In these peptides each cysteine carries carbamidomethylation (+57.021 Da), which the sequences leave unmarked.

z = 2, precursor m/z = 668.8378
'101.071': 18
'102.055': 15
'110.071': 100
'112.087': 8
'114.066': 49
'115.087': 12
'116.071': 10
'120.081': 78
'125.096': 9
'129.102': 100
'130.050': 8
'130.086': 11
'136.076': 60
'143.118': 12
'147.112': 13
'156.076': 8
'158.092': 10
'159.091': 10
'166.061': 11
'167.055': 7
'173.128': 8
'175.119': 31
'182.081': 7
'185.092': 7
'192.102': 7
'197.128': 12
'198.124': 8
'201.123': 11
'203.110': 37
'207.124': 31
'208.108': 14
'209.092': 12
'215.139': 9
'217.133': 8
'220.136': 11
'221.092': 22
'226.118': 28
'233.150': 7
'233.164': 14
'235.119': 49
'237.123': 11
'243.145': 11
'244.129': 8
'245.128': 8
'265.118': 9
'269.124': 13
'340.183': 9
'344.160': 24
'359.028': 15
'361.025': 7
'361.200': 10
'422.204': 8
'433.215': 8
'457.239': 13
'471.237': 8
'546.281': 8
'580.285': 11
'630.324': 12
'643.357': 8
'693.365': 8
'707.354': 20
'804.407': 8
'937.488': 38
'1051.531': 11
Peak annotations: 233.15 (y2 +TL), 630.32 (y5 +PHY), 243.15 (b2 +KN), 707.35 (b6), 804.41 (b7 +P), 471.24 (b8++ +H), 215.14 (y2-H2O), 226.12 (b2-NH3), 643.36 (b6-CH4SO), 110.07 (imm H), 120.08 (imm F), 136.08 (imm Y)
Match: KNAM(+15.99)FVPHYTL (65%)
Measured neutral mass: 1335.661 Da

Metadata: The digest was prepared with trypsin.